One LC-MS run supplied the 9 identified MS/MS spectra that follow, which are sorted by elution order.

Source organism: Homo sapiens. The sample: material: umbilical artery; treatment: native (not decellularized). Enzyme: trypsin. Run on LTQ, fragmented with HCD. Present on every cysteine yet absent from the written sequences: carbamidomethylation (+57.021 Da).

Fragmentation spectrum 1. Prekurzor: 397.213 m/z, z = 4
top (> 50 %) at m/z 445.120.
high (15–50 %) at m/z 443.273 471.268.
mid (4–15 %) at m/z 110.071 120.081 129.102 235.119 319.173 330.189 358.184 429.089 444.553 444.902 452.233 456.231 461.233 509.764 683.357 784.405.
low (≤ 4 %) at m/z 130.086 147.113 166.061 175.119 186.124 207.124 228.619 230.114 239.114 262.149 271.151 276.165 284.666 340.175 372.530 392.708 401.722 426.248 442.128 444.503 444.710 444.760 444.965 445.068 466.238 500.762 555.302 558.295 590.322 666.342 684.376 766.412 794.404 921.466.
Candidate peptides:
#1 RGGSLPPHTQVHGSR (99%)
Ion assignments: 110.071 is imm H, 175.119 is y1, 228.619 is y4^2, 262.149 is y2, 271.151 is b3, 284.666 is b6^2, 319.173 is y3, 330.189 is a4, 340.175 is y9^3, 358.184 is b4, 372.530 is y10^3, 392.708 is y7^2, 401.722 is b8^2, 443.273 is a5, 452.233 is y8-H2O^2, 456.231 is y4, 461.233 is y8^2, 466.238 is int(HTQV), 471.268 is b5, 500.762 is y9-H2O^2, 509.764 is y9^2, 555.302 is y5, 558.295 is y10^2, 666.342 is y6-NH3, 683.357 is y6, 784.405 is y7, 921.466 is y8

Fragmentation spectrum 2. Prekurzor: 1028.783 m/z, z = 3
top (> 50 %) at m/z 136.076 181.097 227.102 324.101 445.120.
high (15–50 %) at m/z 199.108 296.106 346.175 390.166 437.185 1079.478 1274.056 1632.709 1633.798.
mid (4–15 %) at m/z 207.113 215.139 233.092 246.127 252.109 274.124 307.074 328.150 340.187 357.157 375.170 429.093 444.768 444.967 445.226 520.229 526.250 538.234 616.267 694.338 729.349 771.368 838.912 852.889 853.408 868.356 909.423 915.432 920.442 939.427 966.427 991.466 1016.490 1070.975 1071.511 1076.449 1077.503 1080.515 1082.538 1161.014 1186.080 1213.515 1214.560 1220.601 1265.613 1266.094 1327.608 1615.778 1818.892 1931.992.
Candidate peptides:
#1 YCLTPEYPELGEPAHNHHAHNYYNSA (90%)
Ion assignments: 136.076 is imm Y, 296.106 is a2, 324.101 is b2, 328.150 is int(TPE), 340.187 is int(PEL), 357.157 is int(CLT-H2O), 375.170 is int(CLT), 390.166 is int(PEY), 437.185 is b3, 526.250 is int(PELGE), 538.234 is b4, 729.349 is int(PEYPEL), 868.356 is y7, 966.427 is y17^2, 1070.975 is y19-NH3^2, 1076.449 is y9, 1079.478 is y19^2, 1161.014 is y20^2, 1213.515 is y10, 1274.056 is y22^2, 1632.709 is y14

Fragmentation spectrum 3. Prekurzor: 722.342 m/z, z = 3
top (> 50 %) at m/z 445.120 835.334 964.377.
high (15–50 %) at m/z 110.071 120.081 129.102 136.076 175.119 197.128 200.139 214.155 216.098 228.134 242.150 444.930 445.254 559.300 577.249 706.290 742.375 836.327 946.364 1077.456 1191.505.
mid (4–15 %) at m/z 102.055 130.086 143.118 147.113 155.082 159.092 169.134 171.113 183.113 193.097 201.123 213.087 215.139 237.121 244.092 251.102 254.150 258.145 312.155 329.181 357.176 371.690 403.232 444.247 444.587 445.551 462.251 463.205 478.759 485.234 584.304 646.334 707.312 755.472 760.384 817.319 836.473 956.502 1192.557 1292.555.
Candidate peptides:
#1 QLSSSVTGLTNIEEENCQR (99%)
Ion assignments: 102.055 is imm E, 175.119 is y1, 214.155 is a2, 242.150 is b2, 258.145 is int(VTG), 312.155 is b3-NH3, 329.181 is b3, 357.176 is int(NIE), 463.205 is y3, 485.234 is b5-H2O, 577.249 is y4, 584.304 is b6-H2O, 706.290 is y5, 742.375 is b8-H2O, 760.384 is b8, 817.319 is y6-H2O, 835.334 is y6, 946.364 is y7-H2O, 956.502 is b10-H2O, 964.377 is y7, 1077.456 is y8, 1191.505 is y9, 1292.555 is y10

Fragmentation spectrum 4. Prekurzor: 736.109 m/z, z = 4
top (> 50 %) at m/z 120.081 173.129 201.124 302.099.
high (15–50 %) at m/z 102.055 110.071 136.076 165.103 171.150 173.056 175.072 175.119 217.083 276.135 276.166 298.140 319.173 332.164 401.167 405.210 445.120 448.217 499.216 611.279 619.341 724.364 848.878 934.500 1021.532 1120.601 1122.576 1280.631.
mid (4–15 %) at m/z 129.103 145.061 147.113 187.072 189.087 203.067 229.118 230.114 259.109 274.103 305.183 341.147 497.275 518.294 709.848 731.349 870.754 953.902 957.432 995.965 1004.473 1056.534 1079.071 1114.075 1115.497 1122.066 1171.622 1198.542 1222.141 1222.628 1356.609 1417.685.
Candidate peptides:
#1 DSIQTLGHVDSSGQVHCVSPLLYESGR (90%)
Ion assignments: 102.055 is imm E, 110.071 is imm H, 136.076 is imm Y, 175.072 is a2, 175.119 is y1, 203.067 is b2, 274.103 is int(ESG), 298.140 is b3-H2O, 319.173 is y3, 448.217 is y4, 611.279 is y5, 724.364 is y6, 934.500 is y8, 995.965 is y18^2, 1004.473 is b19^2, 1021.532 is y9, 1120.601 is y10, 1280.631 is y11, 1417.685 is y12

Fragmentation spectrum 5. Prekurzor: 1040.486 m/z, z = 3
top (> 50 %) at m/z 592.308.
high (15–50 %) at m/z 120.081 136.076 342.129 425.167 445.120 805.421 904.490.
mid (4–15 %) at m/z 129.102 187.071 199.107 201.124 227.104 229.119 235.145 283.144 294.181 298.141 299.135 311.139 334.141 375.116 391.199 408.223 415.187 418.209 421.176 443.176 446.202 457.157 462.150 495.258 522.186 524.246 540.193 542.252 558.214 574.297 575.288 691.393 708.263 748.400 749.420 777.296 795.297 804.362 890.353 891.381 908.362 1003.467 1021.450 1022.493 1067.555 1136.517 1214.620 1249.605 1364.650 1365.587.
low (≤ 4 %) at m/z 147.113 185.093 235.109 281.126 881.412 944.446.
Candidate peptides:
#1 GEFSGDDSLLDLDPEDTVFYVGGVPSNFK (99%)
Ion assignments: 120.081 is imm F, 129.102 is y1-H2O, 136.076 is imm Y, 147.113 is y1, 185.093 is int(PS), 187.071 is b2, 199.107 is int(PE-CO), 201.124 is int(SL), 227.104 is int(PE), 229.119 is int(LD), 235.109 is int(FS), 281.126 is int(PSN-H2O), 283.144 is int(FY-CO), 294.181 is y2, 299.135 is int(PSN), 311.139 is int(FY), 334.141 is b3, 342.129 is int(DPE), 375.116 is int(SGDD), 391.199 is y3-NH3, 408.223 is y3, 421.176 is b4, 443.176 is int(PEDT), 446.202 is int(PSNF), 457.157 is int(DPED), 495.258 is y4, 574.297 is y5-H2O, 575.288 is y5-NH3, 592.308 is y5, 748.400 is y7, 805.421 is y8, 890.353 is b9-H2O, 904.490 is y9, 908.362 is b9, 1021.450 is b10, 1067.555 is y10, 1214.620 is y11

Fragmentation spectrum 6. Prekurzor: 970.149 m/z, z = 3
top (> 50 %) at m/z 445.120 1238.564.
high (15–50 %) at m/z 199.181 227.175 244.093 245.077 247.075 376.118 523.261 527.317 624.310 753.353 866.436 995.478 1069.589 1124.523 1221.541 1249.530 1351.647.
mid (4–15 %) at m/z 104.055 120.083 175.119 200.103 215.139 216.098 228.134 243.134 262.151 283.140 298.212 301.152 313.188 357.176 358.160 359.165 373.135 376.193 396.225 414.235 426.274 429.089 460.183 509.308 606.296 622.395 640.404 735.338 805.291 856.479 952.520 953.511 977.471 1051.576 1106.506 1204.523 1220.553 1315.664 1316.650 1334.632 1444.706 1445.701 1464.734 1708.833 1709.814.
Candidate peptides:
#1 ILAQTLTDGGVMDELINEELETFNSR (99%)
Ion assignments: 104.055 is imm M, 120.083 is imm F, 175.119 is y1, 199.181 is a2, 200.103 is int(AQ), 215.139 is int(TL), 216.098 is int(NE-CO), 227.175 is b2, 228.134 is int(IN), 243.134 is int(EL), 244.093 is int(NE), 245.077 is int(DE), 247.075 is int(MD), 262.151 is y2, 283.140 is int(AQT-H2O), 298.212 is b3, 301.152 is int(AQT), 313.188 is int(LAQ), 357.176 is int(INE), 358.160 is int(DEL), 359.165 is y3-NH3, 373.135 is int(NEE), 376.118 is int(MDE), 376.193 is y3, 414.235 is int(LAQT), 426.274 is b4, 509.308 is b5-H2O, 523.261 is y4, 527.317 is b5, 606.296 is y5-H2O, 622.395 is b6-H2O, 624.310 is y5, 640.404 is b6, 735.338 is y6-H2O, 753.353 is y6, 856.479 is b8, 866.436 is y7, 952.520 is b10-H2O, 977.471 is y8-H2O, 995.478 is y8, 1051.576 is b11-H2O, 1069.589 is b11, 1106.506 is y9-H2O, 1124.523 is y9, 1220.553 is y10-H2O, 1221.541 is y10-NH3, 1238.564 is y10, 1315.664 is b13, 1334.632 is y11-NH3, 1351.647 is y11, 1444.706 is b14, 1445.701 is b14+i, 1464.734 is y12

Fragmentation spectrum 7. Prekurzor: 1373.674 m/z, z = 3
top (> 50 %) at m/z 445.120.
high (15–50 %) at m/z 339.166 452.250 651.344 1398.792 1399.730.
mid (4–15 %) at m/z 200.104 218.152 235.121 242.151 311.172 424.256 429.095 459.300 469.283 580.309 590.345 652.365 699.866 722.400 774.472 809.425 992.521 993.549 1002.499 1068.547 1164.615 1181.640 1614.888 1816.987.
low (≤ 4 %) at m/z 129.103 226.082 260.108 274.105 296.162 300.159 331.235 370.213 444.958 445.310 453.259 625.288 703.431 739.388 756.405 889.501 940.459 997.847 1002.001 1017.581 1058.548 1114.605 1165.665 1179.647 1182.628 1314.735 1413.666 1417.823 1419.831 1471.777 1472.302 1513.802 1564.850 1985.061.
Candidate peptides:
#1 (-17.03)-QNLLQAAGNVGQASGELLQQIGESDTDPHFQDALMQLAK (90%)
Ion assignments: 129.103 is y1-H2O, 200.104 is int(AAG), 218.152 is y2, 226.082 is b2, 274.105 is int(SGE), 300.159 is int(GEL), 311.172 is a3, 331.235 is y3, 339.166 is b3, 370.213 is int(LQQ), 424.256 is a4, 452.250 is b4, 459.300 is y4, 580.309 is b5, 590.345 is y5, 651.344 is b6, 699.866 is y12^2, 703.431 is y6, 992.521 is b10, 1164.615 is y10

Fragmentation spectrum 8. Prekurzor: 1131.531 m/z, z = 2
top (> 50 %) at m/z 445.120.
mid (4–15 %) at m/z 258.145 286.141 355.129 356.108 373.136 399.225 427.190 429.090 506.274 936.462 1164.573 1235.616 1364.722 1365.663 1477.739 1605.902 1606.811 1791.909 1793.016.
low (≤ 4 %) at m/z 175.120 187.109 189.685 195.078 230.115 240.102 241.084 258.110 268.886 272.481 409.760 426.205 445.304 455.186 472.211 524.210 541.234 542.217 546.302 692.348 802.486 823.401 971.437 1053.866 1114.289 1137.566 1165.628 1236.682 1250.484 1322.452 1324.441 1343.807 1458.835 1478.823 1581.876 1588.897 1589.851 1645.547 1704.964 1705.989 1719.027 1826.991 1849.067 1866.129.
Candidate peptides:
#1 (-17.03)-QEDVSVQLEALDIM(+15.99)ADMLSR (90%)
Ion assignments: 175.120 is y1, 241.084 is b2, 356.108 is b3, 455.186 is b4, 506.274 is y4, 524.210 is b5-H2O, 542.217 is b5, 692.348 is y6

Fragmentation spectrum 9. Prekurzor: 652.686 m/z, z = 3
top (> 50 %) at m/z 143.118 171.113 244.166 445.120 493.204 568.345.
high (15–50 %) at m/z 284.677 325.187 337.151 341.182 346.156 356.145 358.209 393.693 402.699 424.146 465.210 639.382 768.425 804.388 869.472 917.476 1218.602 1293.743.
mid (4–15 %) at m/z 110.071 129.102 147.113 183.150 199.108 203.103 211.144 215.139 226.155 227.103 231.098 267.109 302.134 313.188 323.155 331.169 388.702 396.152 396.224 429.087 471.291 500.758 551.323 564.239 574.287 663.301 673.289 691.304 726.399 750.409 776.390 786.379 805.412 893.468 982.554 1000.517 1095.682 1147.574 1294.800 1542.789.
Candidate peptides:
#1 VAPEEHPTLLTEAPLNPK (99%)
Ion assignments: 110.071 is imm H, 129.102 is y1-H2O, 143.118 is a2, 147.113 is y1, 171.113 is b2, 183.150 is int(PL-CO), 199.108 is int(PT), 203.103 is int(TE-CO), 211.144 is int(PL), 215.139 is int(TL), 226.155 is y2-H2O, 227.103 is int(PE), 231.098 is int(TE), 244.166 is y2, 267.109 is int(EH), 284.677 is y5^2, 302.134 is int(TEA), 323.155 is b6-H2O^2, 325.187 is int(PLN), 341.182 is y3-NH3, 356.145 is int(PEE), 358.209 is y3, 396.152 is int(EEH), 396.224 is int(APLN), 465.210 is int(EHPT), 471.291 is y4, 493.204 is int(PEEH), 551.323 is y5-NH3, 568.345 is y5, 639.382 is y6, 691.304 is int(PEEHPT), 750.409 is y7-H2O, 768.425 is y7, 869.472 is y8, 893.468 is y16^2, 982.554 is y9, 1293.743 is y12